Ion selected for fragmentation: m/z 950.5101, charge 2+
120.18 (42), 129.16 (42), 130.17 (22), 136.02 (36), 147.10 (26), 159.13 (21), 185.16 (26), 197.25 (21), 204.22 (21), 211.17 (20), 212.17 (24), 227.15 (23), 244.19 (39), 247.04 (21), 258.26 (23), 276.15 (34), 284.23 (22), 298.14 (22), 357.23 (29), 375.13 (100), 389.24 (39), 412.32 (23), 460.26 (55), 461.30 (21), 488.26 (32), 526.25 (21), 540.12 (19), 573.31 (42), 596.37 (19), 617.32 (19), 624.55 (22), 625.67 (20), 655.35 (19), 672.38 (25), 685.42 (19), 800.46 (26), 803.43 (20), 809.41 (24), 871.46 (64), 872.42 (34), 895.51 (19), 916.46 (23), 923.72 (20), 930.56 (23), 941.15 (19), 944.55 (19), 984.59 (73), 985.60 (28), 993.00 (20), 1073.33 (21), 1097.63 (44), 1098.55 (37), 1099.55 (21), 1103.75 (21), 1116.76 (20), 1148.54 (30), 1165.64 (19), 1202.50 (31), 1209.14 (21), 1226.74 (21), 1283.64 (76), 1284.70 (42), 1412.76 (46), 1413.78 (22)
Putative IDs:
* MDQLEGQ[Deamidated]LLAQVLALEK - 98%
Chemical formula: C83H142N20O28S
Theoretical neutral mass: 1899.0023 Da
Precursor mass error: +1.8 ppm
Backbone bonds with an ion: 15 of 16
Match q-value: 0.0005
Source protein: Neuronal pentraxin receptor (NPTXR, O95502)
Organism: Homo sapiens
Stretches of unproven order: M1-D2
Labelled peaks: 147.10 -> y1, 276.15 -> y2, 389.24 -> y3, 460.26 -> y4, 573.31 -> y5, 672.38 -> y6, 800.46 -> y7, 871.46 -> y8, 984.59 -> y9, 1097.63 -> y10, 1226.74 -> y11, 1283.64 -> y12, 1412.76 -> y13, 247.04 -> b2, 375.13 -> b3, 488.26 -> b4, 617.32 -> b5, 803.43 -> b7, 916.46 -> b8, 129.16 -> y1-H2O, 655.35 -> y6-NH3, 357.23 -> b3-H2O, 461.30 -> y4 isotope, 872.42 -> y8 isotope, 985.60 -> y9 isotope, 1098.55 -> y10 isotope, 1284.70 -> y12 isotope, 1413.78 -> y13 isotope

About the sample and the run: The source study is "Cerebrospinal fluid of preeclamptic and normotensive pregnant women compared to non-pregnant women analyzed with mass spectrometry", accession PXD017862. In terms of species, the sample is from Homo sapiens. Recorded for this sample: material: cerebrospinal fluid. Proteolysis: trypsin. Instrument: Orbitrap Fusion Lumos, HCD. Fragments were measured at unit resolution, so match them within 0.5 m/z.